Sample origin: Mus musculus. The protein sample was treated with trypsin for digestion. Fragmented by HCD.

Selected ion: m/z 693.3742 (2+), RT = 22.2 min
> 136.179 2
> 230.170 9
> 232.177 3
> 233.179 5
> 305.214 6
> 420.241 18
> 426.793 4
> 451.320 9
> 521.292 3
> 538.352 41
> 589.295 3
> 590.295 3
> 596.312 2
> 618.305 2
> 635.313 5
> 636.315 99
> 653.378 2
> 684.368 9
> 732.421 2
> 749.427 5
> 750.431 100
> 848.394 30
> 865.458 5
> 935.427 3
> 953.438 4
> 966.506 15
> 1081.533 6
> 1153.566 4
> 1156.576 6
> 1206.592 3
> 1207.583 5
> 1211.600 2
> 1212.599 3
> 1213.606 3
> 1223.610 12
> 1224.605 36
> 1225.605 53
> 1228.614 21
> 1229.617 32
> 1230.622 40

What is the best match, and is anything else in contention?
[+304.2071]-DTDPDSK[+304.2071] (high)

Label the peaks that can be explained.
| m/z | ion |
|---|---|
| 451.320 | y1+ |
| 538.352 | y2+ |
| 653.378 | y3+ |
| 750.431 | y4+ |
| 865.458 | y5+ |
| 966.506 | y6+ |
| 420.241 | b1+ |
| 521.292 | b2+ |
| 636.315 | b3+ |
| 848.394 | b5+ |
| 935.427 | b6+ |
| 732.421 | y4-H2O+ |
| 618.305 | b3-H2O+ |
| 684.368 | prec-H2O++ |
| 305.214 | cleaved tag |